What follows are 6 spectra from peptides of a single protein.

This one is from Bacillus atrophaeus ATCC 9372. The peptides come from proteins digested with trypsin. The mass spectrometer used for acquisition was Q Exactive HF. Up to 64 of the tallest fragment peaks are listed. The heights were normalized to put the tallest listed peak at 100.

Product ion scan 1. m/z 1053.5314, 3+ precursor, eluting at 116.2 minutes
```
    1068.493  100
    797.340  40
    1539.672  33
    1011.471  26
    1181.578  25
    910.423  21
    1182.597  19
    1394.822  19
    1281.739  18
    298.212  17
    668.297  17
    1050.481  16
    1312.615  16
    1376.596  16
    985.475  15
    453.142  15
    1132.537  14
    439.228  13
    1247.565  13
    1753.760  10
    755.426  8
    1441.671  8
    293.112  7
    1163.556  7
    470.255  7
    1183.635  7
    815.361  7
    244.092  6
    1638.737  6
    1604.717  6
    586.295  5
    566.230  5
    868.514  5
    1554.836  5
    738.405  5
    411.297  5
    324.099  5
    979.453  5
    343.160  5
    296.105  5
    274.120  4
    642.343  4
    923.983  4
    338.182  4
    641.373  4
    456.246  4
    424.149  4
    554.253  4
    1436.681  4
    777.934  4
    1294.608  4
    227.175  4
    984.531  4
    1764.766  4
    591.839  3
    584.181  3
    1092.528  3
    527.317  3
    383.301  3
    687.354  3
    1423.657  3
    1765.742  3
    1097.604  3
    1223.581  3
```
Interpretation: LAIITNELGKEVLC[+57.0215]YEMLGTIENDTYR
Confidence: high, 99%
Other contenders: -
Fragment matches: {"1068.493": "y9", "797.340": "y6", "1011.471": "y8", "1181.578": "y10", "910.423": "y7", "1394.822": "b13", "1281.739": "b12", "298.212": "b3", "668.297": "y5", "1050.481": "y9-H2O", "1312.615": "y11", "453.142": "int(C[+57.0215]YE)", "439.228": "y3", "755.426": "b7", "1441.671": "y12", "293.112": "int(YE)", "1163.556": "y10-H2O", "244.092": "int(NE)", "1604.717": "y13", "566.230": "int(LC[+57.0215]YE)", "868.514": "b8", "738.405": "b7-NH3", "411.297": "b4", "324.099": "int(C[+57.0215]Y)", "296.105": "int(C[+57.0215]Y-CO)", "274.120": "int(LC[+57.0215])", "923.983": "b16 2+", "338.182": "y2", "641.373": "b12 2+", "554.253": "y4", "777.934": "b14 2+", "1294.608": "y11-H2O", "1764.766": "y14", "591.839": "b11 2+", "584.181": "int(C[+57.0215]YEM)", "527.317": "b10 2+", "383.301": "a4", "1423.657": "y12-H2O"}
Another precursor seems to contribute: LIQDVYEDFGLNDYTFR/2 at m/z 1054.51, with b2 227.175, y4 586.295, y6 815.361, y8 985.475, y9 1132.537, y10 1247.565, y12 1539.672, y13 1638.737, y14 1753.760

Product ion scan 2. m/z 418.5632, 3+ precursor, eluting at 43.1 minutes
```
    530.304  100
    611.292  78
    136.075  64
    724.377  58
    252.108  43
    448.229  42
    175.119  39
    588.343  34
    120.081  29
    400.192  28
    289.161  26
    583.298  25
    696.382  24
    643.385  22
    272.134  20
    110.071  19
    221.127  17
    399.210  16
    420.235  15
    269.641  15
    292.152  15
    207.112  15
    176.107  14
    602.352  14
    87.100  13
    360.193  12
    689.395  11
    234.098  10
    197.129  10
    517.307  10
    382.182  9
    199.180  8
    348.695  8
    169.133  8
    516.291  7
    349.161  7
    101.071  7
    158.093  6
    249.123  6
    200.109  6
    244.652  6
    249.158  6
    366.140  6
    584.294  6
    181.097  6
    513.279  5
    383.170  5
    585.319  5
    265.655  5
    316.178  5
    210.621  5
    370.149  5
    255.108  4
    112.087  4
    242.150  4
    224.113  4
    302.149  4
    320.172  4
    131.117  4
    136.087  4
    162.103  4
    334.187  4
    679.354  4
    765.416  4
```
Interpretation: GGHPVYLIQNR
Confidence: high, 99%
Other contenders: -
Fragment matches: {"530.304": "y4", "611.292": "b6", "136.075": "Y immonium", "724.377": "b7", "252.108": "b3", "448.229": "b5", "175.119": "y1", "400.192": "y3-NH3", "289.161": "y2", "583.298": "a6", "696.382": "a7", "643.385": "y5", "272.134": "y2-NH3", "110.071": "H immonium", "399.210": "y3-H2O", "420.235": "a5", "360.193": "int(PVY)", "234.098": "b3-H2O", "197.129": "int(PV)", "169.133": "int(PV-CO)", "349.161": "b4", "101.071": "Q immonium", "158.093": "y1-NH3", "513.279": "y4-NH3", "265.655": "y4 2+", "112.087": "R-NH3 immonium", "242.150": "int(IQ)", "224.113": "a3", "334.187": "int(HPV)"}

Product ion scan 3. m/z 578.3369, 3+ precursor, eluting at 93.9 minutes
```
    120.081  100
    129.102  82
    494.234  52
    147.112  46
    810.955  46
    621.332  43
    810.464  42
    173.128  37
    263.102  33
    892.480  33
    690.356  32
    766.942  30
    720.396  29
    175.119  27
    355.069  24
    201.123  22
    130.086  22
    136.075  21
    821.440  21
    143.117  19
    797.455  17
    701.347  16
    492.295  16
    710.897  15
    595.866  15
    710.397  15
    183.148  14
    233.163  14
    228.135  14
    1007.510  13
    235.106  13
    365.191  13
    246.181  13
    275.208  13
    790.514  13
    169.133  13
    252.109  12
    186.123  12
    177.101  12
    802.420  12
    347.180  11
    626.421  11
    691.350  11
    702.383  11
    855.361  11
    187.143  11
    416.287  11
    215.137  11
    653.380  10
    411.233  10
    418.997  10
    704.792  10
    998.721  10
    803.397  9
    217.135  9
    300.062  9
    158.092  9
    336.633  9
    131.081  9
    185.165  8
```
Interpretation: ISLNDASNKALAFLKK
Confidence: high, 99%
Other contenders: -
Fragment matches: {"120.081": "F immonium", "129.102": "y1-H2O", "147.112": "y1", "810.464": "y15 2+", "173.128": "a2", "766.942": "y14 2+", "201.123": "b2", "130.086": "y1-NH3", "701.347": "b7", "710.897": "y13 2+ isotope", "595.866": "y11 2+", "710.397": "y13 2+", "275.208": "y2", "790.514": "y7", "653.380": "y12 2+"}

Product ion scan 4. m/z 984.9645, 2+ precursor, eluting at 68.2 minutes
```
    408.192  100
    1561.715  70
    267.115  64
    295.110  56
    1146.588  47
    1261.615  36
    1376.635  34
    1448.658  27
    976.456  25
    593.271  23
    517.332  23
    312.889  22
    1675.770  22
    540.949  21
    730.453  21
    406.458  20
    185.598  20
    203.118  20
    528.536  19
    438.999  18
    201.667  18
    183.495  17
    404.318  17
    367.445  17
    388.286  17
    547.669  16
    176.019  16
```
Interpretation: M[+15.9949]FINADDGTEENVEKLK
Confidence: high, 99%
Other contenders: -
Fragment matches: {"408.192": "b3", "1561.715": "y14", "267.115": "a2", "295.110": "b2", "1146.588": "y10", "1261.615": "y11", "1376.635": "y12", "976.456": "p-NH3 2+", "593.271": "b5", "517.332": "y4", "730.453": "y6", "388.286": "y3"}

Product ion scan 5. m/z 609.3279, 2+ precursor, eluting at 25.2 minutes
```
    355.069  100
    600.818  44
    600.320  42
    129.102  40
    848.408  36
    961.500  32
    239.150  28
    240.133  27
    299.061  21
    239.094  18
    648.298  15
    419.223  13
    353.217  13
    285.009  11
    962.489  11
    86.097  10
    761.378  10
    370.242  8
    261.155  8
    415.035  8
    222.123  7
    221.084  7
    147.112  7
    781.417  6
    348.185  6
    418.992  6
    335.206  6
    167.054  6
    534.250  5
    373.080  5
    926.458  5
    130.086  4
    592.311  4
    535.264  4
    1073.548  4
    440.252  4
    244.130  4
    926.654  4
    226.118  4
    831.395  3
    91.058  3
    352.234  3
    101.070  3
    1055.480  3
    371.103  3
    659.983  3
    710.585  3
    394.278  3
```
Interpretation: QKISLNDASNK
Confidence: high, 99%
Other contenders: -
Fragment matches: {"600.818": "p-NH3 2+", "600.320": "p-H2O 2+", "129.102": "y1-H2O", "848.408": "y8", "961.500": "y9", "239.150": "b2-H2O", "240.133": "b2-NH3", "648.298": "y6", "419.223": "y4", "353.217": "b3-NH3", "86.097": "L/I immonium", "761.378": "y7", "370.242": "b3", "261.155": "y2", "147.112": "y1", "781.417": "b7-H2O", "348.185": "y3", "534.250": "y5", "130.086": "y1-NH3", "440.252": "b4-NH3", "244.130": "y2-NH3", "352.234": "b3-H2O", "101.070": "a1"}

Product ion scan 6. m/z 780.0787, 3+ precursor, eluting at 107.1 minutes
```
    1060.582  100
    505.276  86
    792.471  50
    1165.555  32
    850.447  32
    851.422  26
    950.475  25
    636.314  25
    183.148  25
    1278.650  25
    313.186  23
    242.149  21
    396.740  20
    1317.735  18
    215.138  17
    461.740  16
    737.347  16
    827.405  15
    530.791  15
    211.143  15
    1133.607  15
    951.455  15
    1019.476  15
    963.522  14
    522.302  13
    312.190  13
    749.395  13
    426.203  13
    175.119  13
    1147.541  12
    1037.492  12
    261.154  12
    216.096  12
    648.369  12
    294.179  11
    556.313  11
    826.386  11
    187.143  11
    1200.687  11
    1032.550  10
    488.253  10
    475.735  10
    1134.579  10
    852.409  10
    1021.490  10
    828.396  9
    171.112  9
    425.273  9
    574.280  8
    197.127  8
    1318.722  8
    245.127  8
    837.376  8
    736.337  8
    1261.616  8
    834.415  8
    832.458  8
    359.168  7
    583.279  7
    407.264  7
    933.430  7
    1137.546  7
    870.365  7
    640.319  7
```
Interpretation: ITAEAHNNVSQLPLTLMPFNK
Confidence: high, 99%
Other contenders: -
Fragment matches: {"1060.582": "y9", "505.276": "y4", "1165.555": "b11", "850.447": "y7", "950.475": "b9", "636.314": "y5", "183.148": "int(LP-CO)", "1278.650": "b12", "242.149": "int(QL)", "215.138": "b2", "737.347": "b7", "530.791": "y9 2+", "211.143": "int(LP)", "1019.476": "b10-H2O", "963.522": "y8", "312.190": "int(PLT)", "749.395": "y6", "426.203": "b8 2+", "1147.541": "b11-H2O", "1037.492": "b10", "261.154": "y2", "216.096": "int(SQ)", "294.179": "int(PLT-H2O)", "556.313": "int(PLTLM)", "187.143": "a2", "488.253": "y4-NH3", "475.735": "b9 2+", "425.273": "int(LPLT)", "574.280": "b11-H2O 2+", "197.127": "b2-H2O", "245.127": "int(PF)", "1261.616": "b12-NH3", "359.168": "int(PFN)", "583.279": "b11 2+", "933.430": "b9-NH3"}

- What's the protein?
  Spore membrane component (BATR1942_09340, A0ABM5LYI6).

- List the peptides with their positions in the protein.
  ITAEAHNNVSQLPLTLMPFNK (79-99), GGHPVYLIQNR (274-284), QKISLNDASNK (289-299), ISLNDASNKALAFLKK (291-306), LAIITNELGKEVLCYEMLGTIENDTYR (397-423), MFINADDGTEENVEKLK (424-440).

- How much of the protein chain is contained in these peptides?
  Sequence coverage is 21% (94 of 449 residues).